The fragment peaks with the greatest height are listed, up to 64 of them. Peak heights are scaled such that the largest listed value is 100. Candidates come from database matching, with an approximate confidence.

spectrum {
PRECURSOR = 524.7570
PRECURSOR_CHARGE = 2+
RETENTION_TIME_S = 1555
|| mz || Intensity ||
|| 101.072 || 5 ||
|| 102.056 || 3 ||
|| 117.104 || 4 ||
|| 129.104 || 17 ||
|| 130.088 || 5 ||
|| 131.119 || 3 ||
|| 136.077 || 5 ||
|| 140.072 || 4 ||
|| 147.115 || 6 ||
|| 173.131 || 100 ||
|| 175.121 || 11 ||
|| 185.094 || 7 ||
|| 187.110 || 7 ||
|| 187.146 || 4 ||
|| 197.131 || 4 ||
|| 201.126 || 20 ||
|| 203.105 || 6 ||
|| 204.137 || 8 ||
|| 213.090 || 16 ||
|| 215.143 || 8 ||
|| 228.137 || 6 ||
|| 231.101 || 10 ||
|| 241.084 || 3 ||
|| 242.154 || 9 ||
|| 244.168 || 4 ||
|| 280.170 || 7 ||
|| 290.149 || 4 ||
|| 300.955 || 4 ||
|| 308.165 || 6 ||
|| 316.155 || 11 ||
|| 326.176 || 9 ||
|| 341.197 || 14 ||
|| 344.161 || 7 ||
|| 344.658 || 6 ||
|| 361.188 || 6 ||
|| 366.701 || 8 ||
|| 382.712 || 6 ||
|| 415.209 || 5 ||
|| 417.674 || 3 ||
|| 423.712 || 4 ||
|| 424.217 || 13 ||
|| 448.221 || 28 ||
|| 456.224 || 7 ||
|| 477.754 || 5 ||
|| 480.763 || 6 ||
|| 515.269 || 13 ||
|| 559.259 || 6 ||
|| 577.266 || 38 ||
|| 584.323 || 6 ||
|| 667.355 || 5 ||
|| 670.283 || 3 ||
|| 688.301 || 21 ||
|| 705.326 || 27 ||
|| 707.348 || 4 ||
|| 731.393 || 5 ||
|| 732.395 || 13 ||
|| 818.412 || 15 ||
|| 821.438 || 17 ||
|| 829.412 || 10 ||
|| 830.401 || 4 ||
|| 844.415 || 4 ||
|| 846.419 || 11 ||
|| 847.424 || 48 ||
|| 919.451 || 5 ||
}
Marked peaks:
175.121 y1 +R
290.149 y2 +D
361.188 y3 +A
448.221 y4 +S
577.266 y5 +E
705.326 y6 +Q
818.412 y7 +L
231.101 b2 +ET
344.161 y3-NH3
559.259 y5-H2O
688.301 y6-NH3
213.090 b2-H2O
326.176 b3-H2O
102.056 a1
203.105 a2
101.072 immonium Q
Top candidate: ETLQESADR - 0.99
Modifications: none | Formula: C41H69N13O19 | Theoretical neutral mass: 1047.4833 Da | Explained intensity: 31% | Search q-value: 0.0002 | Protein: Cysteine protease StiP family protein (RAK27_13165, A0AAW9JSV1) | Position in protein: 63-71 | Protein's organism: Carnobacterium maltaromaticum
Apparently also in the isolation window: SIDFKDHGK, 2+, precursor 523.77. Ions: y1 147.115, b2 201.126, y2 204.137, b3 316.155, y3 341.197, y4 456.224, y5 584.323, y6 731.393, y7 846.419

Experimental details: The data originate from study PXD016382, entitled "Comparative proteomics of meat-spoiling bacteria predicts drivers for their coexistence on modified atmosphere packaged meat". Conditions of this sample: material: bacterial cells; medium: meat simulation medium; time: exponential growth phase. Proteins were digested with trypsin. Fragmentation was carried out by HCD, with Q Exactive HF-X as the instrument.